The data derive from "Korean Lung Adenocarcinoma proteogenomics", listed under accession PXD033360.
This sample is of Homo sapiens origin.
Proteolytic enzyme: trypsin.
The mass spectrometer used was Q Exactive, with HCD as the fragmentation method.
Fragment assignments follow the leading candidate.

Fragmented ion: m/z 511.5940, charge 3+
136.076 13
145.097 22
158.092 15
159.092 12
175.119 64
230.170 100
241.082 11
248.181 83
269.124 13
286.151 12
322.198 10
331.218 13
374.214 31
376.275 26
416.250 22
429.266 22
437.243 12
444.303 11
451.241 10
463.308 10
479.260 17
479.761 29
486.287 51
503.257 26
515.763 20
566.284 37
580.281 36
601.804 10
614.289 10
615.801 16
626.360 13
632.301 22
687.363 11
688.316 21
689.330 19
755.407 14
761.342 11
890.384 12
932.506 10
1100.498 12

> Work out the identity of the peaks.
y1+ +R (175.119); y3+ +AQ (374.214); y4+ +E (503.257); y5+ +E (632.301); y6+ +E (761.342); y7+ +E (890.384); b1+ +[TMT6plex]-W (416.250); b3++ +AR (322.198); b5++ +EE (451.241); b6++ +E (515.763); b7++ +E (580.281); b8++ +A (615.801); y1-NH3+ (158.092); y2-NH3+ (286.151); y5-H2O+ (614.289); y9-NH3+ (1100.498); b3-NH3+ (626.360); b4-NH3+ (755.407); imm. W (159.092); cleaved tag (230.170)

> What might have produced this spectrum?
[TMT6plex]-WAREEEEAQR
P(correct): 99%

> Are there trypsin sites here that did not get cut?
Yes, 1; the enzyme did not cut after R3.

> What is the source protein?
GRB10-interacting GYF protein 2 (GIGYF2, Q6Y7W6), residues 850 to 859.

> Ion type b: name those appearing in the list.
b1, b3, b5, b6, b7 and b8.